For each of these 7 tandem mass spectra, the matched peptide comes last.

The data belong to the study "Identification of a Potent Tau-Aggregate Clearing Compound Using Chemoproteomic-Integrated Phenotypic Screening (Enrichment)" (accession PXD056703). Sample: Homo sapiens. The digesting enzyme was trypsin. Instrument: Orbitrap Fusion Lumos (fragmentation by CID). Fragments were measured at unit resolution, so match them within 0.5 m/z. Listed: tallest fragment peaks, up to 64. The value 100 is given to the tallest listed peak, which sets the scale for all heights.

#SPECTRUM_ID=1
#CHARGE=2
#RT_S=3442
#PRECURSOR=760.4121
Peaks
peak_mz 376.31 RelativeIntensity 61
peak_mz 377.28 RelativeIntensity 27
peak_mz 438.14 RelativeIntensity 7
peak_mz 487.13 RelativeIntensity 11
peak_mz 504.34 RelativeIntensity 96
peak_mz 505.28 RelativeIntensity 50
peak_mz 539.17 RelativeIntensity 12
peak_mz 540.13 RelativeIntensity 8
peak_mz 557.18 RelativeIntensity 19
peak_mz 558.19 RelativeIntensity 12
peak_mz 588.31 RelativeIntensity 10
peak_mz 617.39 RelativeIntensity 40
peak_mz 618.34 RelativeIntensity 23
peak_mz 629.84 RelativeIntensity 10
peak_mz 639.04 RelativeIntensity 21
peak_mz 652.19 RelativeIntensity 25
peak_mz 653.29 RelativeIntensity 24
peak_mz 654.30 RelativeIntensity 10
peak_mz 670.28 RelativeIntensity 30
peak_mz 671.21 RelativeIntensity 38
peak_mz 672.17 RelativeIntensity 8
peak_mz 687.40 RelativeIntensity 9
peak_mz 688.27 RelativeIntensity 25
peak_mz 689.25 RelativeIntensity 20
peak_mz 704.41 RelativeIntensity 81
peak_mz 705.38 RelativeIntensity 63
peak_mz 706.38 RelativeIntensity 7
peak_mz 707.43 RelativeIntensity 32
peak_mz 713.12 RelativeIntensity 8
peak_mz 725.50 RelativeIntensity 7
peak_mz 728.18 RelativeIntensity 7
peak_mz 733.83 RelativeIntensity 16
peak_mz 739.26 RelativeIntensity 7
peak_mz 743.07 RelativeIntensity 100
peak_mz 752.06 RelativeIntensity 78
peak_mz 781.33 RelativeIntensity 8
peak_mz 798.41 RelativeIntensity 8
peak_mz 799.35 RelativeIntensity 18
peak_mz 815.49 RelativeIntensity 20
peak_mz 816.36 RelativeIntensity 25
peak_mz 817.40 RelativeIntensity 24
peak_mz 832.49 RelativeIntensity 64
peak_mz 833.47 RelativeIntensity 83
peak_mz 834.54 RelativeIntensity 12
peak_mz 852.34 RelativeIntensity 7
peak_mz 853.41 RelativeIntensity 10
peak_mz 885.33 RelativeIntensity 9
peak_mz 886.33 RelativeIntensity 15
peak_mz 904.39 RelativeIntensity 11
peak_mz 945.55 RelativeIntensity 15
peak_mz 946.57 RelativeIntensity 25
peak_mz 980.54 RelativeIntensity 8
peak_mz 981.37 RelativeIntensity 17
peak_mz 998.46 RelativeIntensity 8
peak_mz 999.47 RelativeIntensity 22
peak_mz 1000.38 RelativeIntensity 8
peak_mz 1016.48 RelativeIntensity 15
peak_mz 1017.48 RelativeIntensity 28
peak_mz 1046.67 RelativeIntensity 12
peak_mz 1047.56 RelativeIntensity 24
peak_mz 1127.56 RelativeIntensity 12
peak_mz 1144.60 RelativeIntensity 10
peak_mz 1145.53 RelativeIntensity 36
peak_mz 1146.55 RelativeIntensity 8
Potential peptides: {"EDTQTLQSLQK(+229.16)": 0.99}
Chemical formula: C61[13C]4H111N16[15N]O24
Backbone bonds with an ion: 7 of 10
Source protein: Nestin (NES, P48681)
Organism: Homo sapiens
Ions assigned: y1 (376.31), y2 (504.34), b5-H2O (557.18), y3 (617.39), b6-H2O (670.28), b6 (688.27), y4 (704.41), b7-H2O (798.41), b7-NH3 (799.35), y5-NH3 (815.49), b7 (816.36), y5 (832.49), b8-H2O (885.33), b8-NH3 (886.33), y6 (945.55), b9-H2O (998.46), b9-NH3 (999.47), b9-NH3 13C (1000.38), b9 (1016.48), y7 (1046.67), b10-NH3 (1127.56), b10 (1144.60)

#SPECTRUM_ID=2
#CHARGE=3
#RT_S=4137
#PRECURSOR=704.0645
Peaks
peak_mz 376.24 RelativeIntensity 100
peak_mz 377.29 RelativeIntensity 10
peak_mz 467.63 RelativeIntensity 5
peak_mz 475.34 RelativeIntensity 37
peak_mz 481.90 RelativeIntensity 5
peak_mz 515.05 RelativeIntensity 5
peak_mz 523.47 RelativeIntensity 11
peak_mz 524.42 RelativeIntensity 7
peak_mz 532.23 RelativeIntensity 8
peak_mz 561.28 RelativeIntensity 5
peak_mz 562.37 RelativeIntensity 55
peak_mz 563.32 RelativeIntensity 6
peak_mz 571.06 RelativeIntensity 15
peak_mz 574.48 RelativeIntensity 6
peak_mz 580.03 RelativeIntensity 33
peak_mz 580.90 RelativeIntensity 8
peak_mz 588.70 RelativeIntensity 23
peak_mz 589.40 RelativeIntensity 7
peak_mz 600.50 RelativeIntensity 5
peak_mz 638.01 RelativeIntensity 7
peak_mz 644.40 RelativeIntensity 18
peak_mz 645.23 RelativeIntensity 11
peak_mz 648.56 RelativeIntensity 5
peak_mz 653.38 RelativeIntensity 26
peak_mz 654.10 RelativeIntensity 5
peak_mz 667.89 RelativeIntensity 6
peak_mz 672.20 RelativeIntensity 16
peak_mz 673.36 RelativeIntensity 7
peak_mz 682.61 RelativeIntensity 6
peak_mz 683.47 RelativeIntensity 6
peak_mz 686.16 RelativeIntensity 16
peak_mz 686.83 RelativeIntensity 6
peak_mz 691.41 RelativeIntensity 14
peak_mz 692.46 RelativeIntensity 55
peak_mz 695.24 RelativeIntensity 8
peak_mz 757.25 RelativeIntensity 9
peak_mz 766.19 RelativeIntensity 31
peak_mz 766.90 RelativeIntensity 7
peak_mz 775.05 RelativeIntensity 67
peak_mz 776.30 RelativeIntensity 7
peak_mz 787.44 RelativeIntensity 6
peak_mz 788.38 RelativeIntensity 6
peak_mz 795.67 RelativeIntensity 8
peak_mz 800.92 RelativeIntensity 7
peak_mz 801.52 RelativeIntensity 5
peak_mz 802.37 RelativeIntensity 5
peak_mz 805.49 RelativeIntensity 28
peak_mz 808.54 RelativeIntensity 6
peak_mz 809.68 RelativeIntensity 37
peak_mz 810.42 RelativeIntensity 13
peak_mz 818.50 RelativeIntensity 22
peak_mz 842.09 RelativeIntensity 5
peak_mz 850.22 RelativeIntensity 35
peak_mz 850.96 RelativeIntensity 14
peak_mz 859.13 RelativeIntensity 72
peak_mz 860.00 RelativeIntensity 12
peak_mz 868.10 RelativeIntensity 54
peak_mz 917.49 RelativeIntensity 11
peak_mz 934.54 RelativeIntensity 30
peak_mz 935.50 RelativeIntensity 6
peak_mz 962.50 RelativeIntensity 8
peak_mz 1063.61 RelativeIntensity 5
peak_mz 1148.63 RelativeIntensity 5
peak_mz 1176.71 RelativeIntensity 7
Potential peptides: {"LK(+229.16)ENTFTIENESVK(+229.16)": 0.99}
Chemical formula: C88[13C]8H158N20[15N]2O30
Backbone bonds with an ion: 10 of 13
Source protein: Elongator complex protein 2 (ELP2, Q6IA86)
Organism: Homo sapiens
Ions assigned: y1 (376.24), y1 13C (377.29), y2 (475.34), b6++ (481.90), b7-H2O++ (523.47), b7++ (532.23), y3 (562.37), y3 13C (563.32), b8-H2O++ (580.03), b8++ (588.70), b3 (600.50), b9-H2O++ (644.40), y9++ (648.56), b9++ (653.38), y4 (691.41), b11++ (775.05), y5 (805.49), b12++ (818.50), b13-H2O++ (859.13), b13++ (868.10), y6-NH3 (917.49), y6 (934.54), y6 13C (935.50), b6 (962.50), b7 (1063.61), y8 (1148.63), b8 (1176.71)

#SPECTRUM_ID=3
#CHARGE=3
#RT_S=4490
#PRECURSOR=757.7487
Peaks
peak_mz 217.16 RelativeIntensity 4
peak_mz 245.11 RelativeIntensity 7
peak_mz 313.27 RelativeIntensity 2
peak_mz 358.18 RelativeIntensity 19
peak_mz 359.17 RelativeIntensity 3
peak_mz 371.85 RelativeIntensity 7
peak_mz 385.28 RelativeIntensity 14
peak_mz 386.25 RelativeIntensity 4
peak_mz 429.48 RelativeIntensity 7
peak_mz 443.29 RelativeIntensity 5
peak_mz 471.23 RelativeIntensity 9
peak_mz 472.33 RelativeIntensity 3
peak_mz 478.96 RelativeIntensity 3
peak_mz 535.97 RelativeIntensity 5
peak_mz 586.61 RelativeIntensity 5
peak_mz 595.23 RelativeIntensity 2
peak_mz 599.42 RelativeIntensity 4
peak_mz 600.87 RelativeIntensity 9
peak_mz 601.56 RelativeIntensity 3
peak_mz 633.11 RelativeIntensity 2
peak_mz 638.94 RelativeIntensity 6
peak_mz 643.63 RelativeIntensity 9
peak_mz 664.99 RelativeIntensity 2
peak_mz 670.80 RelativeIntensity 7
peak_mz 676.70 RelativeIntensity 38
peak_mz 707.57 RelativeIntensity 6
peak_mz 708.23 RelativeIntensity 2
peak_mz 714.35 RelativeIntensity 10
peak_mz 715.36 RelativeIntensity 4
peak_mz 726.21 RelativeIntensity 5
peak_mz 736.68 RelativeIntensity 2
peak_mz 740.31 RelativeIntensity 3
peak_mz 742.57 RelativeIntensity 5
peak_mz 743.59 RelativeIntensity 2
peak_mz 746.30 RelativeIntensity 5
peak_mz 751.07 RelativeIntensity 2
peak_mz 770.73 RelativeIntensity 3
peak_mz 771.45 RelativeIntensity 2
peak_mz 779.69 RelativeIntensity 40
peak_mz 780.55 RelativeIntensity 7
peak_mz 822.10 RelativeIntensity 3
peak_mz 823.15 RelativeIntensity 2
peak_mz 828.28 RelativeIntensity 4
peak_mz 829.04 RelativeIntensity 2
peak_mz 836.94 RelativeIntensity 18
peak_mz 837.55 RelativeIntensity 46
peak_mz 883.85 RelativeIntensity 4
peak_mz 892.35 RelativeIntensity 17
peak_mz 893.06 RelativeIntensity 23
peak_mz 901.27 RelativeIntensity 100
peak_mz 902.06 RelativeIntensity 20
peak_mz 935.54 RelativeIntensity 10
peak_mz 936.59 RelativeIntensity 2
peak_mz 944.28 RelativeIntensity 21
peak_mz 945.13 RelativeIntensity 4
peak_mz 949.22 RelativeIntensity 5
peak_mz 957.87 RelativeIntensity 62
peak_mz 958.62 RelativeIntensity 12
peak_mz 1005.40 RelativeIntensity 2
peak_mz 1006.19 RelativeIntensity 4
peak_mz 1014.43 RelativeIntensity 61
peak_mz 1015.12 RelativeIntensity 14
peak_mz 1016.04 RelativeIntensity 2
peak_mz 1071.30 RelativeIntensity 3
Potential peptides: {"MILIQDGSQNTNVDK(+229.16)PLR": 0.99}
Chemical formula: C94[13C]4H168N27[15N]O31S
Backbone bonds with an ion: 10 of 17
Source protein: Far upstream element-binding protein 2 (KHSRP, Q92945)
Organism: Homo sapiens
Ions assigned: a2 (217.16), b2 (245.11), b3 (358.18), b3 13C (359.17), y4++ (371.85), y3 (385.28), y3 13C (386.25), a4 (443.29), b4 (471.23), b4 13C (472.33), b5 (599.42), y9++ (643.63), y16+++ (676.70), y10++ (707.57), b6 (714.35), b6 13C (715.36), y4 (742.57), y4 13C (743.59), b7 (771.45), y12++ (779.69), y13++ (836.94), y14-NH3++ or y14-H2O++ (892.35), y14++ (901.27), b15++ (944.28), y15++ (957.87), y16++ (1014.43)

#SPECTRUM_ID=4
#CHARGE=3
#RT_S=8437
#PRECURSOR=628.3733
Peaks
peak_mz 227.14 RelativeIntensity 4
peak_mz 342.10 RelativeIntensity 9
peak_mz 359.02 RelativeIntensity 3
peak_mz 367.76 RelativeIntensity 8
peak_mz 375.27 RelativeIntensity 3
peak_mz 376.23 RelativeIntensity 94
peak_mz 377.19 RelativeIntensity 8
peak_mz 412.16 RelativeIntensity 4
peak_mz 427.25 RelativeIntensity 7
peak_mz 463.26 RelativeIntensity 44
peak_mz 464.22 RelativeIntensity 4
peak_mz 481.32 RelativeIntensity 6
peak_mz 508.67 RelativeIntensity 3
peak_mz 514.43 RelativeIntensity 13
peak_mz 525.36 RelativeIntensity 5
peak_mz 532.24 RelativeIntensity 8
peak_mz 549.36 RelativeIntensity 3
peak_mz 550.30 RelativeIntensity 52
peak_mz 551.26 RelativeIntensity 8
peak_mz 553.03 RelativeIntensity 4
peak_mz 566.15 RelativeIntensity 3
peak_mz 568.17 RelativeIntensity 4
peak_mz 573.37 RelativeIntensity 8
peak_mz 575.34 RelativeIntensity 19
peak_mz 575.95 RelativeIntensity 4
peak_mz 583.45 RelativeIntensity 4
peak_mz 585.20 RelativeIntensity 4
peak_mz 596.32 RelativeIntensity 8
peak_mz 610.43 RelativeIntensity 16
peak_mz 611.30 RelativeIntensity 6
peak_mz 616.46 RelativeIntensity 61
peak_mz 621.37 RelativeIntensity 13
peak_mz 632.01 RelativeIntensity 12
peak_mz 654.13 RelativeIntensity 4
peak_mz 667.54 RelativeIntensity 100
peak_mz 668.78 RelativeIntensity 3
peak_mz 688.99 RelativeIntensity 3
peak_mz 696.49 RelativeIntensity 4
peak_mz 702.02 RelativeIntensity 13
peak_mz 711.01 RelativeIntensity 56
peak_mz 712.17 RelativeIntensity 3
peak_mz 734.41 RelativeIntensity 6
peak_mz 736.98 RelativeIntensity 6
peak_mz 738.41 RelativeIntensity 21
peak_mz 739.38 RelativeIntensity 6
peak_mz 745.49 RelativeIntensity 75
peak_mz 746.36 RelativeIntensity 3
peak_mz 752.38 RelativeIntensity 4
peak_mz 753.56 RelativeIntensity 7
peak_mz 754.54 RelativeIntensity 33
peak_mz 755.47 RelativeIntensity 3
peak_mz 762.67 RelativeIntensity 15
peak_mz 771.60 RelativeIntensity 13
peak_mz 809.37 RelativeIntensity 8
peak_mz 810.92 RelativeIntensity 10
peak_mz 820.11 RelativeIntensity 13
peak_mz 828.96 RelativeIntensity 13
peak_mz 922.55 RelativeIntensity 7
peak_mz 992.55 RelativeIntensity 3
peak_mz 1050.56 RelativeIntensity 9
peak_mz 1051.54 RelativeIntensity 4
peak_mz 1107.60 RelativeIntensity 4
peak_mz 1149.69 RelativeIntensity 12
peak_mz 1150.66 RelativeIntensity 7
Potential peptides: {"ILDPEGLALGAVIASSK(+229.16)": 0.99}
Chemical formula: C82[13C]4H148N19[15N]O26
Backbone bonds with an ion: 12 of 16
Source protein: pre-rRNA 2'-O-ribose RNA methyltransferase FTSJ3 (FTSJ3, Q8IY81)
Organism: Homo sapiens
Ions assigned: b2 (227.14), b3 (342.10), y5++ (367.76), y1 (376.23), y1 13C (377.19), y2 (463.26), y2 13C (464.22), y3 (550.30), y3 13C (551.26), b5 (568.17), y10++ (573.37), b12++ (575.34), y4 (621.37), b13++ (632.01), b14++ (667.54), b15-H2O++ (702.02), b15++ (711.01), y5 (734.41), b7 (738.41), b7 13C (739.38), b16-H2O++ (745.49), b16++ (754.54), y14-H2O++ (762.67), y14++ (771.60), b8 (809.37), y15-H2O++ (820.11), y15++ (828.96), b9 (922.55), b11 (1050.56), b11 13C (1051.54), b12 (1149.69), b12 13C (1150.66)

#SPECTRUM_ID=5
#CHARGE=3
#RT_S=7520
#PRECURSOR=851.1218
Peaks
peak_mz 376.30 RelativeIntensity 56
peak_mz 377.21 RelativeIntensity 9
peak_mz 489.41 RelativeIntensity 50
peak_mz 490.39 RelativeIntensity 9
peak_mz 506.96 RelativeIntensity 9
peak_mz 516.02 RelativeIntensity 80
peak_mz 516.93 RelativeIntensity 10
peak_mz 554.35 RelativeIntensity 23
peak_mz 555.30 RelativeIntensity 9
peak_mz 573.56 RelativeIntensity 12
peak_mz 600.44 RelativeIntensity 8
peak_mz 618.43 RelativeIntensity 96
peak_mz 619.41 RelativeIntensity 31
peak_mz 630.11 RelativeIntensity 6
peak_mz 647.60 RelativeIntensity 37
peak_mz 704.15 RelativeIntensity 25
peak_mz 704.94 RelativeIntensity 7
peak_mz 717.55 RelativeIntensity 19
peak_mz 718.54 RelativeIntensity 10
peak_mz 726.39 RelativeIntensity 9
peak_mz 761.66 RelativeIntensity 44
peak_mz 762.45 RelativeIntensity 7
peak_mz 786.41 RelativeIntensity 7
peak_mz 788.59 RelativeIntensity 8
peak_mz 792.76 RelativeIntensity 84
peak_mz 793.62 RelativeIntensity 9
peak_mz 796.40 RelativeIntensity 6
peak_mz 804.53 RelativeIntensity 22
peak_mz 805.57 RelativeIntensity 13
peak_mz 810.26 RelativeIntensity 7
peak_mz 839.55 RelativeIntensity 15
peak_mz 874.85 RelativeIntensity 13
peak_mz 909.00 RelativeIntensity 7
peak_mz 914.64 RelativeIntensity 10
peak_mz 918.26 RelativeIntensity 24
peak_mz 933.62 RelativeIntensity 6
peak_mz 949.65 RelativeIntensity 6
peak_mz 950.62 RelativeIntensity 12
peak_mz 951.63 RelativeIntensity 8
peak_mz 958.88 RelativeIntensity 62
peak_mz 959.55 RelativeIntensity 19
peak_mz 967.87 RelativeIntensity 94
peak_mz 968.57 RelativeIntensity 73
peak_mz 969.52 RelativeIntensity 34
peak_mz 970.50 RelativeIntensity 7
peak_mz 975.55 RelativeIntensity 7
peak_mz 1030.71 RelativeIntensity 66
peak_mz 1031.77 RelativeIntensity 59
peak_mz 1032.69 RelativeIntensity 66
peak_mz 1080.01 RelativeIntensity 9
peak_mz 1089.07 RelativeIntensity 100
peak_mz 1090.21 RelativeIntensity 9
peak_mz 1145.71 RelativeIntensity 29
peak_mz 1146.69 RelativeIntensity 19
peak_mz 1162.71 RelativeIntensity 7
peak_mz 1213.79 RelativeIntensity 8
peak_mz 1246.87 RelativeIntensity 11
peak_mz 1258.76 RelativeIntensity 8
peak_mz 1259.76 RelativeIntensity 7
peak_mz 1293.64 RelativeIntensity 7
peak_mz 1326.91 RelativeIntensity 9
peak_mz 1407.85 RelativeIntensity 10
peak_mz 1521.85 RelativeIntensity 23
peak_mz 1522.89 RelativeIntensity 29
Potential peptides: {"EAHQLFLEPEVLDPESVELK(+229.16)": 0.99}
Chemical formula: C113[13C]4H184N25[15N]O37
Backbone bonds with an ion: 12 of 19
Source protein: Flap endonuclease 1 (FEN1, P39748)
Organism: Homo sapiens
Ions assigned: y1 (376.30), y1 13C (377.21), y2 (489.41), y2 13C (490.39), y7++ (516.02), y8++ (573.56), y3-H2O (600.44), y3 (618.43), y3 13C (619.41), y9++ (630.11), b11++ (647.60), b12++ (704.15), y4 (717.55), y4 13C (718.54), b6 (726.39), b13++ (761.66), y12++ (792.76), y5 (804.53), y5 13C (805.57), b14++ (810.26), b7 (839.55), b15++ (874.85), b16-H2O++ (909.00), b16++ (918.26), y6 (933.62), b8-H2O (950.62), b8-H2O 13C (951.63), b17++ (967.87), b8 (968.57), b8 13C (969.52), y7 (1030.71), y8 (1145.71), y8 13C (1146.69), y9 (1258.76), y9 13C (1259.76), b11 (1293.64), b13 (1521.85)

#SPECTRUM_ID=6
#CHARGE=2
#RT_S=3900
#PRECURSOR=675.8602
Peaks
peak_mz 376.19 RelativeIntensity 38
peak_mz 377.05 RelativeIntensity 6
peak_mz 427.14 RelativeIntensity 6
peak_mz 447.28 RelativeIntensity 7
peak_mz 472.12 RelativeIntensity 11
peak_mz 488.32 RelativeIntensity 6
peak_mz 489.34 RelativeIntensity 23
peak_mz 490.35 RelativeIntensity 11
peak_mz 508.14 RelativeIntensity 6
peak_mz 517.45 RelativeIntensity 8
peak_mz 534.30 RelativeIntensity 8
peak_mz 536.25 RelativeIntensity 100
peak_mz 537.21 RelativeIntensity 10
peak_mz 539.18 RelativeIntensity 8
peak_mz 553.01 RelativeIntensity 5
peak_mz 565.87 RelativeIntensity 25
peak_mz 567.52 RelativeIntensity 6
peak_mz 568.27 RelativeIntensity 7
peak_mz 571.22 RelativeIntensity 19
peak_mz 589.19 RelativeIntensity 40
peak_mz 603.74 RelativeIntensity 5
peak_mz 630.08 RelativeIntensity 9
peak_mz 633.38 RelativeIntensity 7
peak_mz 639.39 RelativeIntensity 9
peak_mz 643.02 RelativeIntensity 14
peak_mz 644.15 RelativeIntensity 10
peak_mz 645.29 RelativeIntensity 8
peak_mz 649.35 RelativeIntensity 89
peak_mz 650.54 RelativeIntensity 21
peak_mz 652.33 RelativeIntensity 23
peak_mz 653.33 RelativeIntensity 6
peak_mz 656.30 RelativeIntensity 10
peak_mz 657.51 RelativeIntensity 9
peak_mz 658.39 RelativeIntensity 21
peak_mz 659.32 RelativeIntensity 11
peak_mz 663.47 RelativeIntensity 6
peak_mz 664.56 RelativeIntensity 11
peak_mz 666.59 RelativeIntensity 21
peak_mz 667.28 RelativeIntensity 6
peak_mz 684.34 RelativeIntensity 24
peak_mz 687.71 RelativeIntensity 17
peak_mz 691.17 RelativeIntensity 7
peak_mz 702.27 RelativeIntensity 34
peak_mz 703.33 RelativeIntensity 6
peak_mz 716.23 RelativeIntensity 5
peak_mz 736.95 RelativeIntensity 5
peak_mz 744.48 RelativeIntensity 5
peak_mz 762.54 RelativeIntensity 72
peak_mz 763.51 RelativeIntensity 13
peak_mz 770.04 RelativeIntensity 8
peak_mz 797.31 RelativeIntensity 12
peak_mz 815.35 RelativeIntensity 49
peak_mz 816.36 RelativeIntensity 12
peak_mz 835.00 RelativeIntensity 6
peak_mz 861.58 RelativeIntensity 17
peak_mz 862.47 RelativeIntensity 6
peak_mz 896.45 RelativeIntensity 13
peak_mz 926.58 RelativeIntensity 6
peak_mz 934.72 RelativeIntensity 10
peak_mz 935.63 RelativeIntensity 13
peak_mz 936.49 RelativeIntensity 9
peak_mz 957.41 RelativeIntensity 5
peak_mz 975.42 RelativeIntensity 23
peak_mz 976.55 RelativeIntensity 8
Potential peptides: {"SSDEAVILC(+57.02)K(+229.16)": 0.99}
Chemical formula: C54[13C]4H100N13[15N]O20S
Backbone bonds with an ion: 5 of 9
Source protein: 26S proteasome non-ATPase regulatory subunit 13 (PSMD13, Q9UNM6)
Organism: Homo sapiens
Ions assigned: y1 (376.19), y1 13C (377.05), b5-H2O (472.12), y2 (536.25), y2 13C (537.21), b6-H2O (571.22), b6 (589.19), y3 (649.35), y3 13C (650.54), b7-H2O (684.34), b7 (702.27), b7 13C (703.33), y4-H2O (744.48), y4 (762.54), y4 13C (763.51), b8-H2O (797.31), b8 (815.35), b8 13C (816.36), y5 (861.58), y5 13C (862.47), b9-H2O (957.41), b9 (975.42), b9 13C (976.55)

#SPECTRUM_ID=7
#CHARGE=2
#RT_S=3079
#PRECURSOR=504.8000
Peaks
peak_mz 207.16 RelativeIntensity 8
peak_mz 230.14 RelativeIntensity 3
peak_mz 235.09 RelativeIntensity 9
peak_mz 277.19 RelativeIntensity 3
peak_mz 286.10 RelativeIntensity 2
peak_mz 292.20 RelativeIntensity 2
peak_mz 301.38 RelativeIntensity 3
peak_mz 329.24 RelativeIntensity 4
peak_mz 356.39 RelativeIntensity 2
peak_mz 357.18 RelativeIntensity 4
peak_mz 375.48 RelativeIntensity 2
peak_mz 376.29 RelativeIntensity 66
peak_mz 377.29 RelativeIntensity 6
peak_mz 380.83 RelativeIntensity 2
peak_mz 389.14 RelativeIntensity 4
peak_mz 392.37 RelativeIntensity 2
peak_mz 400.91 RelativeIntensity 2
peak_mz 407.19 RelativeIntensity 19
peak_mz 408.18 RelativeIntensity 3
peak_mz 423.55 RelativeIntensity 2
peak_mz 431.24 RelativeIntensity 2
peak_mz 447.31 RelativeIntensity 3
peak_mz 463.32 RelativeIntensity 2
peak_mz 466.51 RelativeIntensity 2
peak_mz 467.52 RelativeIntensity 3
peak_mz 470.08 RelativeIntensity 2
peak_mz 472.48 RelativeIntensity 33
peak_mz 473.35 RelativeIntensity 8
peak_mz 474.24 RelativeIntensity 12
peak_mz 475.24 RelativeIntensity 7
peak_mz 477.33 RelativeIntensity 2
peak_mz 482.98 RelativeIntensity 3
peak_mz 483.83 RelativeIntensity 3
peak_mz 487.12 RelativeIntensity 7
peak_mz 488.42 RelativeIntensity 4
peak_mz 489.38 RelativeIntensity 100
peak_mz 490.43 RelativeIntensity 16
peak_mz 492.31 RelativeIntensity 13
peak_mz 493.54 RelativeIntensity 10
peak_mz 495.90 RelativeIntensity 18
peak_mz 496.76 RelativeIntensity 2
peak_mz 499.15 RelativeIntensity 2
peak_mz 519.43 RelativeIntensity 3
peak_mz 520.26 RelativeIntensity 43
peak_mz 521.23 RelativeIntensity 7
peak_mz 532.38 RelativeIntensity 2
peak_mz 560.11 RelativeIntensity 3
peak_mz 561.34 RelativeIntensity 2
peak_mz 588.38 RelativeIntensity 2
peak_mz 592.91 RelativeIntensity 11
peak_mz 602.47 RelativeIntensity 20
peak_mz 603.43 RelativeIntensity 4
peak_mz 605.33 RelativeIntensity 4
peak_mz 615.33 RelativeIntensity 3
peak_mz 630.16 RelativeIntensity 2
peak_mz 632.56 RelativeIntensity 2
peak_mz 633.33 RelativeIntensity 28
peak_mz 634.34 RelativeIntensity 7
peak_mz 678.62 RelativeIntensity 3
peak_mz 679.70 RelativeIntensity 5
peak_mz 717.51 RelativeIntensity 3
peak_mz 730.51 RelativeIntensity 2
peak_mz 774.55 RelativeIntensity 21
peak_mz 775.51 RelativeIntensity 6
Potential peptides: {"YAGDIIK(+229.16)": 0.99}
Chemical formula: C44[13C]4H78N9[15N]O13
Backbone bonds with an ion: 5 of 6
Source protein: Probable ATP-dependent RNA helicase DDX46 (DDX46, Q7L014)
Organism: Homo sapiens
Ions assigned: a2 (207.16), b2 (235.09), y1 (376.29), y1 13C (377.29), b4-H2O (389.14), b4 (407.19), b4 13C (408.18), y2 (489.38), y2 13C (490.43), a5 (492.31), p-H2O++ (495.90), b5 (520.26), b5 13C (521.23), y3 (602.47), y3 13C (603.43), a6 (605.33), b6-H2O (615.33), b6 (633.33), b6 13C (634.34), y4 (717.51), y5 (774.55), y5 13C (775.51)